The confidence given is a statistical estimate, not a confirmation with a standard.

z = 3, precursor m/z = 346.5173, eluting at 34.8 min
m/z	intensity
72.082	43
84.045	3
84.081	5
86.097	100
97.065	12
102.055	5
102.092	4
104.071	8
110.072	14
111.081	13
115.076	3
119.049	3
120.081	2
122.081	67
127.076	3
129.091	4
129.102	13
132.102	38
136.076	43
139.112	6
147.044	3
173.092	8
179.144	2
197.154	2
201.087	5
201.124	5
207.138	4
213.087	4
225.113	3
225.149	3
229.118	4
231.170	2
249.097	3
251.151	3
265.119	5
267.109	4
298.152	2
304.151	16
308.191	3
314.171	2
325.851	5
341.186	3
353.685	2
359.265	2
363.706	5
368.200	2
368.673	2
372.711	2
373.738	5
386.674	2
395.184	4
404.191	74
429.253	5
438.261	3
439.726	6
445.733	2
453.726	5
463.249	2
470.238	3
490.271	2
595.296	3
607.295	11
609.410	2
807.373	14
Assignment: AEHRTPDVL
ID confidence: good
PTMs: none
Monoisotopic mass: 1036.5302 Da
Intensity explained: 52%
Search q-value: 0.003
Protein match: Stress-induced-phosphoprotein 1 (STIP1, P31948)
Organism: Homo sapiens
Precursor neutral mass: 1036.530 Da
Order not shown by the fragments: A1-E2, H3-T5, P6-D7
Peak assignments: 132.102 y1; 231.170 y2; 201.087 b2; 595.296 b5; 298.152 b5^2+; 807.373 b7; 404.191 b7^2+; 453.726 b8^2+; 395.184 b7-18^2+; 173.092 a2; 213.087 internal PD; 249.097 internal EH-18; 267.109 internal EH; 470.238 internal RTPD; 72.082 imm. V; 84.045 imm. E-18; 86.097 imm. L/I; 102.055 imm. E; 110.072 imm. H

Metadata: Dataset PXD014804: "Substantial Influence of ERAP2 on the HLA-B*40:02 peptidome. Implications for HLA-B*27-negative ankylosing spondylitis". Derived from Homo sapiens. Sample details: strain: HMy2.C1R transfected with HLA-B*40:02; material: B lymphoblastoid cells; extract: HLA class I-bound peptides (W6/32 immunoaffinity, acid elution). The analysis was done without digesting the sample with a protease. Instrument and fragmentation method: Q Exactive, HCD.